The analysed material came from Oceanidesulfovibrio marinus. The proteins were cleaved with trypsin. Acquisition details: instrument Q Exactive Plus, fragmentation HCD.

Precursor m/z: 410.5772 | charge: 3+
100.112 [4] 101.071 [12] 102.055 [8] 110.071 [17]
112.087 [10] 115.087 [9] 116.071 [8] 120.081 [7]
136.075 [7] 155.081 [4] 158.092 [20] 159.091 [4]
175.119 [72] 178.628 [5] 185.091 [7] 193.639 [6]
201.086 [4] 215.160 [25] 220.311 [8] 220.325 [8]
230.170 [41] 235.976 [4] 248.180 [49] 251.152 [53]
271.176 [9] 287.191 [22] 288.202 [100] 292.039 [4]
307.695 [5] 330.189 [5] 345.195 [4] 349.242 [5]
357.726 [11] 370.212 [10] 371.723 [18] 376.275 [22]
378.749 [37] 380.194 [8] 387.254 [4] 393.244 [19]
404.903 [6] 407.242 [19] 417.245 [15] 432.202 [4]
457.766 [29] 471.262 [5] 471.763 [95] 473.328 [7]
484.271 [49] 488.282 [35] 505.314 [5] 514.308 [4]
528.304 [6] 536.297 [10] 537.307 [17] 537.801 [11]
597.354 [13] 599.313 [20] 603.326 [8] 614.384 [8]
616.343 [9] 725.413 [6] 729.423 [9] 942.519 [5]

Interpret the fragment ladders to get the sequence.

For precursor m/z 410.5772 and charge 3+: neutral mass 1228.710 Da.

y series, read from the C-terminus, beginning at water plus a proton (19.018):
y1 175.119: +156.101 = R
y2 288.202: +113.083 = L/I
y3 417.245: +129.043 = E
y4 488.282: +71.037 = A
y5 616.343: +128.061 = Q
y6 729.423: +113.080 = L/I
Gap from the last y ion to MH+: 500.29 = a gap, perhaps D + R, after taking off the terminal +229.16

b ions in order from the N-terminus, measured from a proton (1.007):
b 614.384: +613.377 = unidentified residues
b 942.519: +328.135 = unidentified residues
Last b ion to MH+ minus water: 269.19 = a gap, perhaps L/I + R

These singly charged ions give only part of the sequence: <gap 500.29>LQAELR. Any L could be I.

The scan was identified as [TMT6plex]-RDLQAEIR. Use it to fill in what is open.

[TMT6plex]-RD accounts for the 500.29 gap (calc. 500.291).
Whole peptide: calculated 1228.709 Da, measured 1228.710.

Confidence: confident, 99%
Interpreted peaks: y1 = 175.119, y2 = 288.202, y3 = 417.245, y4 = 488.282, y5 = 616.343, y6 = 729.423, b1²⁺ = 193.639, b2²⁺ = 251.152, b3 = 614.384, b3²⁺ = 307.695, b4²⁺ = 371.723, b5²⁺ = 407.242, b6 = 942.519, b6²⁺ = 471.763, b7²⁺ = 528.304, y1-NH3 = 158.092, y2-NH3 = 271.176, y5-NH3 = 599.313, b2-NH3 = 484.271, b3-NH3 = 597.354, b4-NH3 = 725.413, prec-NH3³⁺ = 404.903, internal-AE = 201.086, immonium Q = 101.071, immonium E = 102.055, immonium R-NH3 = 112.087, whole tag = 230.170